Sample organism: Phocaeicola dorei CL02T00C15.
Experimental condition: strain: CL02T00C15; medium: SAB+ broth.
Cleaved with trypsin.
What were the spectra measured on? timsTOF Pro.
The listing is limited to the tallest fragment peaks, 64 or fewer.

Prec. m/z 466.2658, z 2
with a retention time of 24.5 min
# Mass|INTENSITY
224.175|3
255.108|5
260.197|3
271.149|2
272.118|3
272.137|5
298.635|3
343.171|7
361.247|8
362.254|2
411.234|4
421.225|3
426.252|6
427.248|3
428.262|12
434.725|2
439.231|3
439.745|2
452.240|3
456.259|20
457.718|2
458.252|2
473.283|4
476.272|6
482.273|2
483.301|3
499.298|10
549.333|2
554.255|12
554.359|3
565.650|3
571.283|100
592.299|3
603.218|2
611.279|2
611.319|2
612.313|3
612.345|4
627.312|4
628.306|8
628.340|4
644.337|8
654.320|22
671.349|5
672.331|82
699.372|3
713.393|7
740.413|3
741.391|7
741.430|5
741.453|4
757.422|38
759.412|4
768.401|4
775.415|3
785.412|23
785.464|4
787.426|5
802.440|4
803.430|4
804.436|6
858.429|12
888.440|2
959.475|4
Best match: RDAIDTLK, probability 0.99
Precursor error: +3.9 ppm; Share of listed intensity explained: 67%; Backbone bonds with an ion: 7 of 7; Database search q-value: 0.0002; Organism: Phocaeicola dorei; Residues the ladder does not order: none
Matched peaks: {"y2": 260.20, "y3": 361.25, "y4": 476.27, "y7": 775.42, "b2": 272.14, "b3": 343.17, "b4": 456.26, "b5": 571.28, "b6": 672.33, "b7": 785.41, "y4-H2O": 458.25, "y7-H2O": 757.42, "b2-NH3": 255.11, "b4-NH3": 439.23, "b5-NH3": 554.26, "b6-H2O": 654.32, "b7-NH3": 768.40, "a4": 428.26, "a6": 644.34}